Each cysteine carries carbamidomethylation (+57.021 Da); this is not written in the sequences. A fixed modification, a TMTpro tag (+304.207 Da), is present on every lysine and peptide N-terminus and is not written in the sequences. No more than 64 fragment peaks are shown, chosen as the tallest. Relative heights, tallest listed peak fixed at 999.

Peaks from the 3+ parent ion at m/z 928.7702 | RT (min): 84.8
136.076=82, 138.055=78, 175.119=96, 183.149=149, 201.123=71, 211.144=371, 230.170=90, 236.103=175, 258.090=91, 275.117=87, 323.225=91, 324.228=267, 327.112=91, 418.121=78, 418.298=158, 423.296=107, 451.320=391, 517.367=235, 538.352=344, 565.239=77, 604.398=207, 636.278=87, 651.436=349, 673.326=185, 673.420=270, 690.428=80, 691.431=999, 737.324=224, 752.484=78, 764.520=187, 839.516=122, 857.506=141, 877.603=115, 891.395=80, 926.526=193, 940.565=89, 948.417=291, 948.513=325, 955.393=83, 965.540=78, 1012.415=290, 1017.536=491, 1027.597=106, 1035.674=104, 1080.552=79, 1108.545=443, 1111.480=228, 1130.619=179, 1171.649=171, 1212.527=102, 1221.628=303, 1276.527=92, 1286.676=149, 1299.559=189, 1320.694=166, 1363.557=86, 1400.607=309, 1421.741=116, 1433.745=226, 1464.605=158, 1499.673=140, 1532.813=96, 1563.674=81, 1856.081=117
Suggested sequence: LVSSPCCIVTSTYGW[Dioxidation]TANM[Oxidation]ER (prob. 90%)
Chemical formula: C111[13C]7H187N29[15N]2O40S3; Error: -0.1 ppm; Cleavages seen: 16 of 20; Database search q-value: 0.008; Precursor neutral mass: 2783.289 Da
Annotation: y(1) (175.12), y(4) (565.24), y(5) (636.28), y(6) (737.32), y(7) (955.39), y(8) (1012.42), y(10) (1276.53), y(11) (1363.56), y(12) (1464.61), y(13) (1563.67), b(1) (418.30), b(2) (517.37), b(3) (604.40), b(4) (691.43), b(6) (948.51), b(7) (1108.55), b(8) (1221.63), b(9) (1320.69), b(10) (1421.74), y(6)-CH4SO (673.33), y(7)-CH4SO (891.40), y(8)-CH4SO (948.42), y(9)-CH4SO (1111.48), y(10)-CH4SO (1212.53), y(11)-CH4SO (1299.56), y(12)-CH4SO (1400.61), y(13)-CH4SO (1499.67), b(4)-H2O (673.42), a(7) (1080.55), int. PCC (418.12), Y immonium (136.08)

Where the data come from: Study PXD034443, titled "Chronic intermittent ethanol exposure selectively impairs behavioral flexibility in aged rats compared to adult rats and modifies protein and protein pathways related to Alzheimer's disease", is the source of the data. Material from Rattus norvegicus was analysed. Conditions of this sample: material: hippocampus; time: young adult (8 weeks old at start); tmt mix: ethanol gavage and water gavage rats; fraction: 8. The digesting enzyme was trypsin. For these measurements the instrument was Q Exactive HF.